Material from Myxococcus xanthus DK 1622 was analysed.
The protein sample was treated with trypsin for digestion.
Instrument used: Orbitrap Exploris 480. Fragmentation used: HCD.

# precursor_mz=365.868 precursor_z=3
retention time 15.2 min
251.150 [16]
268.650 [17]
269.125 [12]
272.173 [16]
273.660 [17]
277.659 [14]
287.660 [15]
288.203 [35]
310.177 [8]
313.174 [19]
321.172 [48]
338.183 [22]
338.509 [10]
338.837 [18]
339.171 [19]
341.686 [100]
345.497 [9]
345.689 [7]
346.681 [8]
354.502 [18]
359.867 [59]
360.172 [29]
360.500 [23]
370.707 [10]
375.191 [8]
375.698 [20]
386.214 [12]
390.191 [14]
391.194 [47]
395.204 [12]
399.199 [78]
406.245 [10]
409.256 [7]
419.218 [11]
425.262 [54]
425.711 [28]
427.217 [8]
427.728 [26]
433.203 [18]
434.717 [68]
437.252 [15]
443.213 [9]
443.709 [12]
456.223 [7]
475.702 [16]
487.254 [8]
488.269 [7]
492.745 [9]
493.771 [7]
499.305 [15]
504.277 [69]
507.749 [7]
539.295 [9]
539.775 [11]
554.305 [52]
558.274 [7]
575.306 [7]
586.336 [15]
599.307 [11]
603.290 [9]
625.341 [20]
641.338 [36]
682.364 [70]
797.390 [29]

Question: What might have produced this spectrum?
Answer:
1) QLNVHLSER	99%

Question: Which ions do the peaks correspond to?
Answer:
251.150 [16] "n/a"
268.650 [17] "n/a"
269.125 [12] "n/a"
272.173 [16] "n/a"
273.660 [17] "n/a"
277.659 [14] "n/a"
287.660 [15] "b5-18^2+"
288.203 [35] "n/a"
310.177 [8] "n/a"
313.174 [19] "n/a"
321.172 [48] "y5^2+"
338.183 [22] "b3-18"
338.509 [10] "n/a"
338.837 [18] "n/a"
339.171 [19] "n/a"
341.686 [100] "n/a"
345.497 [9] "n/a"
345.689 [7] "n/a"
346.681 [8] "n/a"
354.502 [18] "n/a"
359.867 [59] "precursor-18^3+"
360.172 [29] "n/a"
360.500 [23] "n/a"
370.707 [10] "y6^2+"
375.191 [8] "n/a"
375.698 [20] "n/a"
386.214 [12] "n/a"
390.191 [14] "n/a"
391.194 [47] "y3"
395.204 [12] "n/a"
399.199 [78] "n/a"
406.245 [10] "n/a"
409.256 [7] "n/a"
419.218 [11] "y7-17^2+"
425.262 [54] "n/a"
425.711 [28] "n/a"
427.217 [8] "n/a"
427.728 [26] "y7^2+"
433.203 [18] "n/a"
434.717 [68] "n/a"
437.252 [15] "b4-18"
443.213 [9] "n/a"
443.709 [12] "n/a"
456.223 [7] "n/a"
475.702 [16] "n/a"
487.254 [8] "y4-17"
488.269 [7] "n/a"
492.745 [9] "n/a"
493.771 [7] "n/a"
499.305 [15] "n/a"
504.277 [69] "y4"
507.749 [7] "n/a"
539.295 [9] "n/a"
539.775 [11] "n/a"
554.305 [52] "n/a"
558.274 [7] "n/a"
575.306 [7] "n/a"
586.336 [15] "n/a"
599.307 [11] "n/a"
603.290 [9] "n/a"
625.341 [20] "n/a"
641.338 [36] "y5"
682.364 [70] "n/a"
797.390 [29] "n/a"
Probable co-eluting peptide: DLADGAEHLR, 3+, precursor 366.18. Ions: y2 288.203, y3 425.262, y4 554.305, y5 625.341, y6 682.364, y7 797.390